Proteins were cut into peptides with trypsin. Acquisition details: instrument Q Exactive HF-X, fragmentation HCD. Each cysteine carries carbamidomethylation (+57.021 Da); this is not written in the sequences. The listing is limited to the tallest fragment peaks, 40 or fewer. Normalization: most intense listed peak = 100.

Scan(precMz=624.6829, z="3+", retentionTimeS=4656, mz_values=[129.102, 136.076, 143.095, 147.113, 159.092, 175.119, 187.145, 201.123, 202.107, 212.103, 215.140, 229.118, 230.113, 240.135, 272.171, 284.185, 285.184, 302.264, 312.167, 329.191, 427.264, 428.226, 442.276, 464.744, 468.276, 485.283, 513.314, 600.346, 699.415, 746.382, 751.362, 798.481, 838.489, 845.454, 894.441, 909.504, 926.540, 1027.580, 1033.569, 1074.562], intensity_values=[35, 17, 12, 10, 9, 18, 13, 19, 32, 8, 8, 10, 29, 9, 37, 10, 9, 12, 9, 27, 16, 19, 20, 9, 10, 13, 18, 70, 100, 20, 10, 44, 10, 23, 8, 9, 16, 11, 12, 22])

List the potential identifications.
  NKALFDGVTQVVSALGPR, high, 98%

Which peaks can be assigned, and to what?
699.415 y7
600.346 y6
798.481 y8
272.171 y2
230.113 internal TQ
329.191 y3
845.454 b8
1074.562 b10
746.382 b7
442.276 y4
201.123 internal VT
175.119 y1
513.314 y5
427.264 b4
926.540 y9
1027.580 y10
909.504 y9-NH3
464.744 b9-H2O^2
312.167 y3-NH3
212.103 internal TQ-H2O